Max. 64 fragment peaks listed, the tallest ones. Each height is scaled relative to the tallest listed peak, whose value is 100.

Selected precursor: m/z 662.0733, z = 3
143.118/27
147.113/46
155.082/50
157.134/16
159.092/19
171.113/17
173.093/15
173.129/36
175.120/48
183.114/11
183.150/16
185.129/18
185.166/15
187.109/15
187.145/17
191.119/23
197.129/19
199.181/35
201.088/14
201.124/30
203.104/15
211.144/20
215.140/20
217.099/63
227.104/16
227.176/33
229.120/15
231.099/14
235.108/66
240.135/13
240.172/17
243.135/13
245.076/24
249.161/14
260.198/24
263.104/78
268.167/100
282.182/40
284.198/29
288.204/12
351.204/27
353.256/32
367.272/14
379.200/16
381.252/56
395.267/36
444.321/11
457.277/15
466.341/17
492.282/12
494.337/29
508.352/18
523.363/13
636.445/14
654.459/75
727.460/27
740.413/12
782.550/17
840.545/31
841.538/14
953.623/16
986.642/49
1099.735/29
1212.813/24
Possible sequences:
  FDEPGLILIGFKPLALLK: near certain
Modifications: none
Backbone bonds with an ion: 10 of 17
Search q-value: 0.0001
From protein: X-ray repair cross-complementing protein 6 (XRCC6, H0V143)
Position in protein: 339-356
Species: Cavia porcellus
Precursor neutral mass: 1983.198 Da
Residues the ladder does not order: F1-D2, E3-I7, G10-F11, P13-L14
Peak assignments:
| m/z | ion |
|---|---|
| 147.113 | y1 |
| 260.198 | y2 |
| 187.145 | y3(2+) |
| 444.321 | y4 |
| 654.459 | y6 |
| 782.550 | y7 |
| 986.642 | y9 |
| 1099.735 | y10 |
| 1212.813 | y11 |
| 263.104 | b2 |
| 235.108 | a2 |
| 268.167 | internal PGL |
| 282.182 | internal PLA |
| 284.198 | internal GLI |
| 381.252 | internal PGLI |
| 395.267 | internal PLAL |
| 494.337 | internal PGLIL |
| 508.352 | internal PLALL |

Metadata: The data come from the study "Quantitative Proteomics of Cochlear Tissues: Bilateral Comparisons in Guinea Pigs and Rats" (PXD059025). The study's record names Rattus norvegicus and Cavia porcellus. Whole cochlea protein extraction, SDS-PAGE separation (about 90 µg protein), in-gel trypsin digestion of gel slices; nanoLC (UltiMate 3000) on Q Exactive Orbitrap, data-dependent top-10 MS/MS, label-free. Sample conditions: run type: fraction series; material: cochlea (whole tissue); health: healthy; extract: SDS-PAGE in-gel trypsin digest; fraction: gel slice 4. Digested with trypsin. Instrument and fragmentation method: Q Exactive, HCD.